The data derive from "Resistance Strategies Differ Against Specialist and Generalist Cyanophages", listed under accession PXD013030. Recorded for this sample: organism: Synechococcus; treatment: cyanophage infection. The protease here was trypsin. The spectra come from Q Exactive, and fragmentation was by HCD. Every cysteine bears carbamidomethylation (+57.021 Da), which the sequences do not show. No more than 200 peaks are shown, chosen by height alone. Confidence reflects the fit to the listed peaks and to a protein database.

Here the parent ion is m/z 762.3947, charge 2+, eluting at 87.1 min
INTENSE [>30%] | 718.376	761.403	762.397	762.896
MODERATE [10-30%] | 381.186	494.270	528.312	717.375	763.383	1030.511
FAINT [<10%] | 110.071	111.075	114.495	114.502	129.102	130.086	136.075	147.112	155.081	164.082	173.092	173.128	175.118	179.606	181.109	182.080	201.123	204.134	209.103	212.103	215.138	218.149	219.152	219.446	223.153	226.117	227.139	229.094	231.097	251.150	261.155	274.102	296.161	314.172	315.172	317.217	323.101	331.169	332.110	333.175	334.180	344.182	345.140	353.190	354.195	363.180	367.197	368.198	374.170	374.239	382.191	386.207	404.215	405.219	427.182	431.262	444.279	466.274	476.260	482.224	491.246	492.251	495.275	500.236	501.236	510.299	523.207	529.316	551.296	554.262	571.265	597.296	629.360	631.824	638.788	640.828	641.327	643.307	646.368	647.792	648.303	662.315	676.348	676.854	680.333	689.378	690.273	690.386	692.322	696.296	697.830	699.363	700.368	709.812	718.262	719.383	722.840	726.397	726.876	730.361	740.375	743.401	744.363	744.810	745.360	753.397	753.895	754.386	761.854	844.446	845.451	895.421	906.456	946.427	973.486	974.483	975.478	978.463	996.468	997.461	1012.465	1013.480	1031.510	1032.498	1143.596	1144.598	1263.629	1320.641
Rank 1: ATAHIGETNTPGLGGK
Confidence: 0.99
Molecular formula: C64H106N20O23
Calculated monoisotopic mass: 1522.7740 Da
Precursor mass error: +0.6 ppm
Observed mass: 1522.775 Da
Marked peaks: 147.112 is y1, 204.134 is y2, 261.155 is y3, 374.239 is y4, 431.262 is y5, 528.312 is y6, 629.360 is y7, 743.401 is y8, 844.446 is y9, 973.486 is y10, 1030.511 is y11, 1143.596 is y12, 640.828 is y13++, 676.348 is y14++, 726.876 is y15++, 173.092 is b2, 381.186 is b4, 494.270 is b5, 551.296 is b6, 680.333 is b7, 895.421 is b9, 996.468 is b10, 1263.629 is b13, 1320.641 is b14, 129.102 is y1-H2O, 130.086 is y1-NH3, 1013.480 is y11-NH3, 631.824 is y13-H2O++, 155.081 is b2-H2O, 226.117 is b3-H2O, 363.180 is b4-H2O, 476.260 is b5-H2O, 662.315 is b7-H2O, 978.463 is b10-H2O, 353.190 is a4, 466.274 is a5, 762.397 is parent++, 181.109 is int. AH-CO, 209.103 is int. AH, 223.153 is int. HI-CO, 231.097 is int. ET, 251.150 is int. HI, 345.140 is int. ETN, 110.071 is H immonium, 111.075 is H immonium isotope, 354.195 is a4 isotope, 382.191 is b4 isotope, 495.275 is b5 isotope, 529.316 is y6 isotope, 641.327 is y13++ isotope, 676.854 is y14++ isotope, 762.896 is parent++ isotope, 845.451 is y9 isotope, 974.483 is y10 isotope, 975.478 is y10 2nd isotope, 1031.510 is y11 isotope, 1144.598 is y12 isotope